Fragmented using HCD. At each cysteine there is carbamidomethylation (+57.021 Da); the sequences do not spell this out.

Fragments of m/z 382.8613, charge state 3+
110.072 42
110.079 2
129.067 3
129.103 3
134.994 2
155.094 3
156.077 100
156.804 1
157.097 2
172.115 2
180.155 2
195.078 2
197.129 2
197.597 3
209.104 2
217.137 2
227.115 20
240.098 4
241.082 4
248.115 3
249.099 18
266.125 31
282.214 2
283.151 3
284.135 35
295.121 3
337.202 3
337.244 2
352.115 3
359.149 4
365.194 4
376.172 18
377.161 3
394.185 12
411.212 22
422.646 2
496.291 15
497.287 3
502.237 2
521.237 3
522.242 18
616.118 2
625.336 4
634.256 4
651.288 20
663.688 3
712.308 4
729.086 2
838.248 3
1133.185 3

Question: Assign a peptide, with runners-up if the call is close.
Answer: HQQQELVGAH (confidence 99%)

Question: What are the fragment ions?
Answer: imm H = 110.072; int(GA) = 129.067; int(VG-CO) = 129.103; y1 = 156.077; int(VG) = 157.097; b3(2+) = 197.597; y2-H2O = 209.104; y2 = 227.115; b2-H2O = 248.115; b2-NH3 = 249.099; b2 = 266.125; y3 = 284.135; y4-H2O = 365.194; b3-H2O = 376.172; b3-NH3 = 377.161; b3 = 394.185; y5 = 496.291; b4 = 522.242; y6 = 625.336; b5-NH3 = 634.256; b5 = 651.288